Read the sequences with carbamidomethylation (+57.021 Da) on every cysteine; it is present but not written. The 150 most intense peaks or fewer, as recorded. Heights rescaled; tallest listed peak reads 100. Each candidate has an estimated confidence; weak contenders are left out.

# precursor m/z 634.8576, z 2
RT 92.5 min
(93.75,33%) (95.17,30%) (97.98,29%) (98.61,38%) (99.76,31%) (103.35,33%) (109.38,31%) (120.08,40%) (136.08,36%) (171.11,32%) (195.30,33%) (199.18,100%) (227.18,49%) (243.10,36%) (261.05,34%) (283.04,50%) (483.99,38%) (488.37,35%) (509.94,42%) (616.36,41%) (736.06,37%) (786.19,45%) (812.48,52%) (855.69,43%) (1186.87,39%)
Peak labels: 616.36 (y6) | 812.48 (y8) | 227.18 (b2) | 199.18 (a2)
Best hit: LLDDPVVADIAK
ID confidence: very likely
PTMs: none
Chemical formula: C57H97N13O19
Monoisotopic mass: 1267.7024 Da
Protein match: alcohol dehydrogenase (NADP(+)) (zgc:56622, A0A671UPM2)
Taxon: Sparus aurata
Measured neutral mass: 1267.701 Da
Order not shown by the fragments: P5-V6, V7-K12

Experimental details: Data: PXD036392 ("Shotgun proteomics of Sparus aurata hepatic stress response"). The sample derives from Sparus aurata. Conditions of this sample: material: liver; trial: hypoxia; time: 48 h. The proteins had been digested by trypsin. The instrument was Q Exactive.